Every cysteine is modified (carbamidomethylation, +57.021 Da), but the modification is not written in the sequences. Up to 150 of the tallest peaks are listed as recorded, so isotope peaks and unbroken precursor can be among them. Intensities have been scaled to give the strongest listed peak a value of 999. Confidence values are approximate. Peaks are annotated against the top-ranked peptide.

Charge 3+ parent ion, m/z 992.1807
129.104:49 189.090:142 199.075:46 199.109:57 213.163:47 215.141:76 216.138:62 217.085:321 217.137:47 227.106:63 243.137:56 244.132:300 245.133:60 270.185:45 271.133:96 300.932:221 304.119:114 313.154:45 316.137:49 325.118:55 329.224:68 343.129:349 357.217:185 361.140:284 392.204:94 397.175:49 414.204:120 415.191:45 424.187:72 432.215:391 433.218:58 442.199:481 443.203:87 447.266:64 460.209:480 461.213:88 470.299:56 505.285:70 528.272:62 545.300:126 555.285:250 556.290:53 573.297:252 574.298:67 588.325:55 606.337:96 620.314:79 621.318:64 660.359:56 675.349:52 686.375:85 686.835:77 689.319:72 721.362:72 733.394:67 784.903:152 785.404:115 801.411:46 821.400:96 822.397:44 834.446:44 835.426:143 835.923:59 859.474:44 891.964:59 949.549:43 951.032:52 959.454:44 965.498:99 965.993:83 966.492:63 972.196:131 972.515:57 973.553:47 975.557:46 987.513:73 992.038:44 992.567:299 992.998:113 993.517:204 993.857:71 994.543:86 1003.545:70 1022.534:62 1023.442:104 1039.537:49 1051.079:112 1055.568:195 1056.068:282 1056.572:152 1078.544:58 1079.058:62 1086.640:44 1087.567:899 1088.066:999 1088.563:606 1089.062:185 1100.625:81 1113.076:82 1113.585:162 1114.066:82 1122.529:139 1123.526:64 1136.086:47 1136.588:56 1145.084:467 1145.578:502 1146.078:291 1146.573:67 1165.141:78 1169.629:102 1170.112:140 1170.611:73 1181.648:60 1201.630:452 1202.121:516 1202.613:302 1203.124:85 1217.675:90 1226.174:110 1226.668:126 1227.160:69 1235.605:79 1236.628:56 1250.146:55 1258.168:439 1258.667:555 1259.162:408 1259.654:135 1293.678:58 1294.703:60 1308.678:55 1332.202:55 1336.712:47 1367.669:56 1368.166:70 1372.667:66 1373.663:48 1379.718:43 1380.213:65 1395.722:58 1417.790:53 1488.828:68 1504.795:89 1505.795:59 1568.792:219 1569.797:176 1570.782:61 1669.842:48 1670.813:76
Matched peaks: a2 = 189.090; b2-18 = 199.075; int. TP = 199.109; int. VI = 213.163; int. LT = 215.141; b2 = 217.085; int. PF-28 = 217.137; int. EL = 243.137; int. SGV = 244.132; int. PF = 245.133; int. GVI = 270.185; b3 = 304.119; b4-18 = 343.129; int. SGVI = 357.217; b4 = 361.140; int. PFF = 392.204; a5 = 432.215; a5 13C = 433.218; b5-18 = 442.199; b5-18 13C = 443.203; b5 = 460.209; b5 13C = 461.213; int. PFFL = 505.285; a6 = 545.300; b6-18 = 555.285; b6-18 13C = 556.290; b6 = 573.297; b6 13C = 574.298; int. PFFLT = 606.337; b7 = 686.375; y12(2+) = 686.835; y14(2+) = 784.903; y14(2+) 13C = 785.404; b8 = 801.411; y7 = 821.400; y7 13C = 822.397; y15(2+) = 835.426; y15(2+) 13C = 835.923; y16(2+) = 891.964; y9-64 = 959.454; y17(2+) = 965.498; y17(2+) 13C = 965.993; y17(2+) 13C2 = 966.492; y9 = 1023.442; y19-64(2+) = 1055.568; y19-64(2+) 13C = 1056.068; y19-64(2+) 13C2 = 1056.572; y19-18(2+) = 1078.544; y19(2+) = 1087.567; y19(2+) 13C = 1088.066; y19(2+) 13C2 = 1088.563; y19(2+) 13C3 = 1089.062; b21(2+) = 1113.076; b21(2+) 13C = 1113.585; y10 = 1122.529; y10 13C = 1123.526; y20-18(2+) = 1136.086; y20-18(2+) 13C = 1136.588; y20(2+) = 1145.084; y20(2+) 13C = 1145.578; y20(2+) 13C2 = 1146.078; y20(2+) 13C3 = 1146.573; y21-64(2+) = 1169.629; y21(2+) = 1201.630; y11 = 1235.605; y22(2+) = 1258.168; y22(2+) 13C = 1258.667; y22(2+) 13C2 = 1259.162; y22(2+) 13C3 = 1259.654; y12-64 = 1308.678; y12 = 1372.667; y12 13C = 1373.663; y25(2+) = 1379.718; y25(2+) 13C = 1380.213; y14-64 = 1504.795; y14-64 13C = 1505.795; y14 = 1568.792; y14 13C = 1569.797; y15 = 1669.842
Top hit: SESGVIIDPFFLTPVHLVSDAEELM(ox)GR (99%)
Calculated mass: 2973.4794 Da | Explained intensity: 70% | Source protein: Inosine-5'-monophosphate dehydrogenase (guaB, A0A2R8A4L3) | Protein's organism: Carnobacterium divergens | Measured neutral mass: 2973.520 Da | Order not shown by the fragments: S1-E2, P9-F10, P14-V15, S19-D20, E22-R27

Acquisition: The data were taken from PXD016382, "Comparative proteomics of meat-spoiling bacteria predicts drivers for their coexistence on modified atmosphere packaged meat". Recorded for this sample: material: bacterial cells; medium: meat simulation medium; time: exponential growth phase. Cleavage enzyme: trypsin. Measured on Q Exactive HF-X (HCD).